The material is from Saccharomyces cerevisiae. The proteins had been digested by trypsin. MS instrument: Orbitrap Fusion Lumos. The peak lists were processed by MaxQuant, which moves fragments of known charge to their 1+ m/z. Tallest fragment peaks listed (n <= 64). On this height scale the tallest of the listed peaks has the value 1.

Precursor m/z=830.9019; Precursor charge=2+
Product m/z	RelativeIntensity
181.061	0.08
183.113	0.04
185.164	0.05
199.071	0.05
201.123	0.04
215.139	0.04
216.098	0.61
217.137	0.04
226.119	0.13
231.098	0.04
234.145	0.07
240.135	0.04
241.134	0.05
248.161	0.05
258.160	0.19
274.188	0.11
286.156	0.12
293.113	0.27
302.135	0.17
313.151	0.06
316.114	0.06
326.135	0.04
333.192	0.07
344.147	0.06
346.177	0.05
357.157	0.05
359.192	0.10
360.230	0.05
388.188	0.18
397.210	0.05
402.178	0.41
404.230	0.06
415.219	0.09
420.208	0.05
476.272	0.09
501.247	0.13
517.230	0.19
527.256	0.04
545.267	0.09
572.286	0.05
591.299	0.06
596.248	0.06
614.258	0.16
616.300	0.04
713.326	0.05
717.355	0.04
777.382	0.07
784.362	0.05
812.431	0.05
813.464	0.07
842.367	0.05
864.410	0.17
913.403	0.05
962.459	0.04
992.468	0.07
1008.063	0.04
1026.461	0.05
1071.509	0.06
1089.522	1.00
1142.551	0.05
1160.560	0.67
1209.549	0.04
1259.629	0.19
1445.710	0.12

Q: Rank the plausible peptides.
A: SQWVAPQSWDVETK, probability 99%

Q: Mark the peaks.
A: b2-NH3 (199.071); b2 (216.098); int(PQ) (226.119); int(ET) (231.098); y2 (248.161); int(WV-CO) (258.160); int(WV) (286.156); int(PQS) (313.151); int(DVE-H2O) (326.135); int(DVE) (344.147); y3-H2O (359.192); b3 (402.178); y4 (476.272); b4 (501.247); y9++ (545.267); b5 (572.286); y5 (591.299); int(PQSWD) (614.258); int(PQSWDV) (713.326); y6 (777.382); y7 (864.410); y8 (992.468); y9-H2O (1071.509); y9 (1089.522); y10-H2O (1142.551); y10 (1160.560); y11 (1259.629); y12 (1445.710)

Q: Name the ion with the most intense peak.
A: mz=1089.522; ion=y9; description=the last 9 residues (PQSWDVETK), charge 1+